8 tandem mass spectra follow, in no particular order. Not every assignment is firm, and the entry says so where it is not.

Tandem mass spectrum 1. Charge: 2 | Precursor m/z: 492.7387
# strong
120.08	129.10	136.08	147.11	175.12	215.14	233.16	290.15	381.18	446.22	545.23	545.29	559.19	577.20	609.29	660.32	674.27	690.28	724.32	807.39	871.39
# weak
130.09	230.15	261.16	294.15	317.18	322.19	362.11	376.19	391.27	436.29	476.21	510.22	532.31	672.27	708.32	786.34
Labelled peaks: 147.11 [y1 +K], 294.15 [y2 +M(ox)], 381.18 [y3 +S], 510.22 [y4 +E], 609.29 [y5 +V], 724.32 [y6 +D], 871.39 [y7 +F], 261.16 [b2 +IF], 376.19 [b3 +D], 129.10 [y1-18], 130.09 [y1-17], 230.15 [y2-64], 317.18 [y3-64], 446.22 [y4-64], 545.29 [y5-64], 660.32 [y6-64], 807.39 [y7-64], 233.16 [a2], 120.08 [imm F]
Proposed peptide: IFDVESM(ox)K, probability 0.99
Elemental formula: C43H69N9O15S
Matched intensity: 63%
Cleavages seen: 7 of 7
Taxon: Homo sapiens
Peptide ends: one end was not made by the enzyme

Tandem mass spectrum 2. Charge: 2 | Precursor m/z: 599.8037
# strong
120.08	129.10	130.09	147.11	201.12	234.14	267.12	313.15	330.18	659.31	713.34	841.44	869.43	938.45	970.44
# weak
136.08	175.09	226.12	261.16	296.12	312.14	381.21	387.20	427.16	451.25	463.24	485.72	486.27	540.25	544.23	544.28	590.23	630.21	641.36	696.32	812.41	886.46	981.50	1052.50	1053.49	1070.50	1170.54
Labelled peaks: 147.11 [y1 +K], 261.16 [y2 +N], 330.18 [y3 +S(-h2o)], 387.20 [y4 +G], 486.27 [y5 +V], 451.25 [b3 +RFF], 713.34 [b5 +FD], 812.41 [b6 +V], 869.43 [b7 +G], 938.45 [b8 +S(-h2o)], 1052.50 [b9 +N], 129.10 [y1-18], 130.09 [y1-17], 313.15 [y3-17], 696.32 [b5-17], 841.44 [a7], 226.12 [VGS(-h2o) internal], 120.08 [imm F]
Proposed peptide: RFFFDVGS(-h2o)NK, probability 0.90
Elemental formula: C57H79N15O14
Matched intensity: 56%
Cleavages seen: 6 of 9
Taxon: Homo sapiens

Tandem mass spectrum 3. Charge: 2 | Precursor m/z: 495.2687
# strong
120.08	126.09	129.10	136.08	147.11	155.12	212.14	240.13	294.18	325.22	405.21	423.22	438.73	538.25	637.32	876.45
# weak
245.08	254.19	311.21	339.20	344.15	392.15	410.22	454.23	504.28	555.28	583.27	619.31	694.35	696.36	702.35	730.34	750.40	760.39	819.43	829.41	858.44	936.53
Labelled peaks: 147.11 [y1 +K], 294.18 [y2 +F], 423.22 [y3 +E], 538.25 [y4 +D], 637.32 [y5 +V], 750.40 [y6 +L], 819.43 [y7 +S(-h2o)], 410.22 [y7^2], 876.45 [y8 +G], 438.73 [y8^2], 240.13 [b3 +LGS(-h2o)], 696.36 [b7], 129.10 [y1-18], 405.21 [y3-18], 619.31 [y5-18], 858.44 [y8-18], 212.14 [a3], 245.08 [DE internal], 339.20 [GS(-h2o)LV internal], 344.15 [VDE internal], 392.15 [DEF internal], 120.08 [imm F]
Proposed peptide: LGS(-h2o)LVDEFK, probability 0.90
Elemental formula: C46H72N10O14
Matched intensity: 72%
Cleavages seen: 8 of 8
Taxon: Homo sapiens

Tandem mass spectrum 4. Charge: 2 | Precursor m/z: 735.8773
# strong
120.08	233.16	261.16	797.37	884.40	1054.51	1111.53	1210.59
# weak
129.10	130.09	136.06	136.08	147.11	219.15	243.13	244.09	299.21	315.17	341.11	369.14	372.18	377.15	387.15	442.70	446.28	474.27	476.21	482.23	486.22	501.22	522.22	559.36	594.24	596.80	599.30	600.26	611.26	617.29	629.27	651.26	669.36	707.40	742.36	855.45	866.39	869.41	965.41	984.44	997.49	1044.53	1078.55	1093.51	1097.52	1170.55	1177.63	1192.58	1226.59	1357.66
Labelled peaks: 147.11 [y1 +K], 797.37 [y7], 884.40 [y8 +S], 442.70 [y8^2], 997.49 [y9 +L], 1054.51 [y10 +G], 1111.53 [y11 +G], 1210.59 [y12 +V], 1357.66 [y13 +F], 261.16 [b2 +IF], 474.27 [b5 +VGG], 129.10 [y1-18], 130.09 [y1-17], 866.39 [y8-18], 1192.58 [y12-18], 596.80 [y12-18^2], 233.16 [a2], 446.28 [a5], 315.17 [GGLS internal], 522.22 [PDT(-h2o)PE internal], 651.26 [PDT(-h2o)PEE internal], 120.08 [imm F]
Proposed peptide: IFVGGLSPDT(-h2o)PEEK, probability 0.30; else IFVGGLSPD(-h2o)TPEEK, probability 0.25; else IFVGGLSPDTPE(-h2o)EK, probability 0.15; else IFVGGLSPDTPEE(-h2o)K, probability 0.15
Taxon: Homo sapiens

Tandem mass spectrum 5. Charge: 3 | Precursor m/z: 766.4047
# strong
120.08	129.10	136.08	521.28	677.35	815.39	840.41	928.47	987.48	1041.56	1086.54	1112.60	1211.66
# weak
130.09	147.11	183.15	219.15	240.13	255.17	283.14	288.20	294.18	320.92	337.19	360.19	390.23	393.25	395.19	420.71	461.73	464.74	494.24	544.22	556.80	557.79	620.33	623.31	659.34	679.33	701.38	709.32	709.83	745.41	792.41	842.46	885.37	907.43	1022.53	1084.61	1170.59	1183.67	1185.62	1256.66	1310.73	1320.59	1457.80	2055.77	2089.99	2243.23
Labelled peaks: 147.11 [y1 +K], 390.23 [y3 +KD], 620.33 [y5 +TE], 677.35 [y6 +G], 840.41 [y7 +Y], 420.71 [y7^2], 987.48 [y8 +F], 494.24 [y8^2], 1086.54 [y9 +V], 1185.62 [y10 +V], 1256.66 [y11 +A], 255.17 [b2 +(fo)-II], 815.39 [b7], 928.47 [b8 +L], 464.74 [b8^2], 1041.56 [b9 +L], 521.28 [b9^2], 1112.60 [b10 +A], 556.80 [b10^2], 1211.66 [b11 +V], 1310.73 [b12 +V], 1457.80 [b13 +F], 129.10 [y1-18], 130.09 [y1-17], 659.34 [y6-18], 1084.61 [a10], 1183.67 [a11], 120.08 [imm F], 136.08 [imm Y]
Proposed peptide: (fo)-IISSDRDLLAVVFYGTEKDK, probability 0.65; else IISS(fo)DRDLLAVVFYGTEKDK, probability 0.10; else IIS(fo)SDRDLLAVVFYGTEKDK, probability 0.10
Taxon: Homo sapiens

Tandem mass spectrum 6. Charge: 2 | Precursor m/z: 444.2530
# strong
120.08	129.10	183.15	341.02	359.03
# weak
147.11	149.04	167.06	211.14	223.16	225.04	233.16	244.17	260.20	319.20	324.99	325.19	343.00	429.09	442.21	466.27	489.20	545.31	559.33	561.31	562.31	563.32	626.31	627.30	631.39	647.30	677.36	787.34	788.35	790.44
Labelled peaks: 147.11 [y1 +K], 319.20 [y3 +TA], 466.27 [y4 +F], 563.32 [y5 +P], 677.36 [y6 +N], 790.44 [y7 +L], 211.14 [b2 +PL], 325.19 [b3 +N], 129.10 [y1-18], 545.31 [y5-18], 183.15 [a2], 120.08 [imm F]
Proposed peptide: PLNPFTAK, probability 0.99
Elemental formula: C42H66N10O11
Matched intensity: 44%
Cleavages seen: 6 of 7
Taxon: Homo sapiens

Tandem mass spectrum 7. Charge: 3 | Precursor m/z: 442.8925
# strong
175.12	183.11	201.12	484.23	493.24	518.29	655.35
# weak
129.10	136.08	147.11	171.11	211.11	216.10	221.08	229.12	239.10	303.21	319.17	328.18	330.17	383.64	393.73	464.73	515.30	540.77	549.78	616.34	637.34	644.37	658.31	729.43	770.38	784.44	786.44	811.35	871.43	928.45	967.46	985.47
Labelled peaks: 175.12 [y1 +R], 518.29 [y4 +TLE], 655.35 [y5 +H], 328.18 [y5^2], 770.38 [y6 +N(deam)], 871.43 [y7 +T], 928.45 [y8 +G], 464.73 [y8^2], 985.47 [y9 +G], 493.24 [y9^2], 549.78 [y10^2 +I], 229.12 [b2 +EV], 637.34 [y5-18], 319.17 [y5-18^2], 967.46 [y9-18], 484.23 [y9-18^2], 540.77 [y10-18^2], 211.11 [b2-18], 201.12 [a2], 171.11 [IG internal], 216.10 [GGT internal]
Proposed peptide: EVIGGTN(deam)HTLER, probability 0.99
Elemental formula: C55H91N17O21
Matched intensity: 73%
Cleavages seen: 8 of 11
Taxon: Homo sapiens

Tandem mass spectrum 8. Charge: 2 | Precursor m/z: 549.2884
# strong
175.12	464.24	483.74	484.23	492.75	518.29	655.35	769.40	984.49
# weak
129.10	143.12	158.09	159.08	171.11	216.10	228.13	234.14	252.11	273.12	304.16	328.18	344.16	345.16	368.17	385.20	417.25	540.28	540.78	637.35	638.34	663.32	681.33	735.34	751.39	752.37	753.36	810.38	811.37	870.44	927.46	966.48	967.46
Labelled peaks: 175.12 [y1 +R], 304.16 [y2 +E], 417.25 [y3 +L], 518.29 [y4 +T], 655.35 [y5 +H], 328.18 [y5^2], 769.40 [y6 +N], 385.20 [y6^2], 870.44 [y7 +T], 927.46 [y8 +G], 464.24 [y8^2], 984.49 [y9 +G], 492.75 [y9^2], 171.11 [b2 +IG], 228.13 [b3 +G], 681.33 [b7], 158.09 [y1-17], 637.35 [y5-18], 751.39 [y6-18], 752.37 [y6-17], 966.48 [y9-18], 967.46 [y9-17], 483.74 [y9-18^2], 484.23 [y9-17^2], 663.32 [b7-18], 143.12 [a2], 540.28 [parent-18^2], 540.78 [parent-17^2], 159.08 [GT internal], 216.10 [TN internal], 252.11 [NH internal], 273.12 [GTN internal]
Proposed peptide: IGGTNHTLER, probability 0.99
Elemental formula: C45H76N16O16
Matched intensity: 93%
Cleavages seen: 9 of 9
Taxon: Homo sapiens
Peptide ends: one end was not made by the enzyme

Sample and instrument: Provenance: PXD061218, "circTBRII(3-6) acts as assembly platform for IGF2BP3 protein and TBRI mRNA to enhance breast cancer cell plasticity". The specimen is from Homo sapiens. Recorded for this sample: strain: MDA-MB-231; material: cell lysate; extract: RNA pull-down with biotinylated antisense probe, on-bead tryptic digest. Enzymatic digestion was performed using trypsin. Spectra were recorded on Orbitrap Exploris 480 using HCD fragmentation.